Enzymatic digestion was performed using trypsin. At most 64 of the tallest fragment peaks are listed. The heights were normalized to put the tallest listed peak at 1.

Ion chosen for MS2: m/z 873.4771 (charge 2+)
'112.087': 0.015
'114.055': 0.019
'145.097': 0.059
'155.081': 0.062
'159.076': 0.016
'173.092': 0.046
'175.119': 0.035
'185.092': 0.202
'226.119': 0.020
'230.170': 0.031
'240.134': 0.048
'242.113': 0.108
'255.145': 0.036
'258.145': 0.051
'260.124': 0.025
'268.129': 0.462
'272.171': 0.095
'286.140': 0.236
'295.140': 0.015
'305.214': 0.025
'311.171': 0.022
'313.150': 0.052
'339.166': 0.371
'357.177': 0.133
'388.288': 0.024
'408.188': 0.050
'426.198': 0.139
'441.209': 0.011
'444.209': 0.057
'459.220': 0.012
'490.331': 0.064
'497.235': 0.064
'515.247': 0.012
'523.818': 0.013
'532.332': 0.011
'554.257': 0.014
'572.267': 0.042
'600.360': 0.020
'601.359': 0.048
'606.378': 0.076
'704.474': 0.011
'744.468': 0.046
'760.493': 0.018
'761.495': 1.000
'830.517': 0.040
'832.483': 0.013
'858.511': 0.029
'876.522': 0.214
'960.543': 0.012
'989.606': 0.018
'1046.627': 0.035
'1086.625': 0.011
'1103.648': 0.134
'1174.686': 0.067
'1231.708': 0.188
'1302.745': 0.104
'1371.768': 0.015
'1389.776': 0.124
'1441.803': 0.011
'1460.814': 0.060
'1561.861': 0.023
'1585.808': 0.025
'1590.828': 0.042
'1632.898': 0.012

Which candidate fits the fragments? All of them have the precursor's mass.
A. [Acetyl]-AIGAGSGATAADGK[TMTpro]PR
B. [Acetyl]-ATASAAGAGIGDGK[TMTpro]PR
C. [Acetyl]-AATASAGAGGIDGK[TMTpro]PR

Answer C: [Acetyl]-AATASAGAGGIDGK[TMTpro]PR. Series b and y, matched ions: 7 for A, 17 for B and 22 for C.

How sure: 99%
Peak identities:
112.087	imm. R-17
114.055	b1
145.097	internal-AT-28
155.081	internal-AT-18
159.076	internal-AS
173.092	internal-AT
175.119	y1
185.092	b2
242.113	internal-TAS-18
255.145	y2-17
258.145	a3
260.124	internal-TAS
268.129	b3-18
272.171	y2
286.140	b3
305.214	tag ion
339.166	b4-18
357.177	b4
426.198	b5-18
444.209	b5
490.331	internal-GK[TMTpro]
497.235	b6-18
515.247	b6
554.257	b7-18
572.267	b7
704.474	y3
744.468	y4-17
761.495	y4
858.511	y5-18
876.522	y5
989.606	y6
1046.627	y7
1086.625	y8-17
1103.648	y8
1174.686	y9
1231.708	y10
1302.745	y11
1371.768	y12-18
1389.776	y12
1460.814	y13
1561.861	y14
1632.898	y15